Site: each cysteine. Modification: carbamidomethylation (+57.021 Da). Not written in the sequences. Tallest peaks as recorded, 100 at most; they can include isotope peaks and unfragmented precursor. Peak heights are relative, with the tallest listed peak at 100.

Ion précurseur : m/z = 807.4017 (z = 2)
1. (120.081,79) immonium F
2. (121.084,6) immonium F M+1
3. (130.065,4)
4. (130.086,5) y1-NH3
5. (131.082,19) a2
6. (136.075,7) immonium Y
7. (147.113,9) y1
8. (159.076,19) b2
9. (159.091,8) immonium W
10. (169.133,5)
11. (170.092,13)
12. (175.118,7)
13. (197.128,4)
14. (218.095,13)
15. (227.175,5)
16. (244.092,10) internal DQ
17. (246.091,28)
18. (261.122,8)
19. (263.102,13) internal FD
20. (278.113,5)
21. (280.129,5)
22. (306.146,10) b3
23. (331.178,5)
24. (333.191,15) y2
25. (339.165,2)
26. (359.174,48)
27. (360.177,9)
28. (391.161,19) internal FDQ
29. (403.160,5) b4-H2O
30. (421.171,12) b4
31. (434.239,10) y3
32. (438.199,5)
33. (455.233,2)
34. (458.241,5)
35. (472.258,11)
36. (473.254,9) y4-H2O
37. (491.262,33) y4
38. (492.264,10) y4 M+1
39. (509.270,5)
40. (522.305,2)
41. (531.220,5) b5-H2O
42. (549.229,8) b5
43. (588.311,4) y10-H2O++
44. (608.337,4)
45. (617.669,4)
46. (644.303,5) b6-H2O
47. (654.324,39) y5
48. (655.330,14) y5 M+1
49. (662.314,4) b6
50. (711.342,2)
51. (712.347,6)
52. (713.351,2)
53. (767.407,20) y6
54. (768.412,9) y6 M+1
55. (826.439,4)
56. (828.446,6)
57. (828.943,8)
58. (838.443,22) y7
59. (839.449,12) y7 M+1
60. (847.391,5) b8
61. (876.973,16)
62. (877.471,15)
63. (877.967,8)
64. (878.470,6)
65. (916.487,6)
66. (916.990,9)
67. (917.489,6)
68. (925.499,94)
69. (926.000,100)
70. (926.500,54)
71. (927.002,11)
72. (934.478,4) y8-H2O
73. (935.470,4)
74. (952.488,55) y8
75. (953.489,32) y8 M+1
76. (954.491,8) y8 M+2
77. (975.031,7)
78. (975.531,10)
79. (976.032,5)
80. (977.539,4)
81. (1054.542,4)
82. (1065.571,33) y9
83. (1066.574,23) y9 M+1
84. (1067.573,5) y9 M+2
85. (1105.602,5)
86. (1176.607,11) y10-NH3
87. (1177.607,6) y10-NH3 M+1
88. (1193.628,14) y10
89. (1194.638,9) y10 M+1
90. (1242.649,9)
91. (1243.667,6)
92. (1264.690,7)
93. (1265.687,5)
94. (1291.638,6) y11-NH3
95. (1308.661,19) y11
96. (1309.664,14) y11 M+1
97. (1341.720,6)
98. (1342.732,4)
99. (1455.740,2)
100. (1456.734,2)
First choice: SAFDQLNALYGTWK 0.99
Modifications: none
Monoisotopic mass: 1612.7886 Da
Intensity explained: 52%
Bonds covered: 12 of 13
Protein: Large ribosomal subunit protein uL4 C-terminal domain-containing protein (NEZAVI_LOCUS934, A0A9P0E3P1)
Residues: 257-270
Species: Nezara viridula
Measured neutral mass: 1612.789 Da
Specificity: one end was not made by the enzyme

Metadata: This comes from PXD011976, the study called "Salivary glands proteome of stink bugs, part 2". This one is from Nezara viridula. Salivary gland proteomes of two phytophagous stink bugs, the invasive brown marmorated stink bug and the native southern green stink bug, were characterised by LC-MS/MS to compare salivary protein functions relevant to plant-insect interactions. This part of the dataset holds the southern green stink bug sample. The sample: material: salivary glands; sex and stage: mature female; extract: soluble protein extract, trypsin digest. Digestion was done with trypsin. Spectra were acquired on Q Exactive Plus.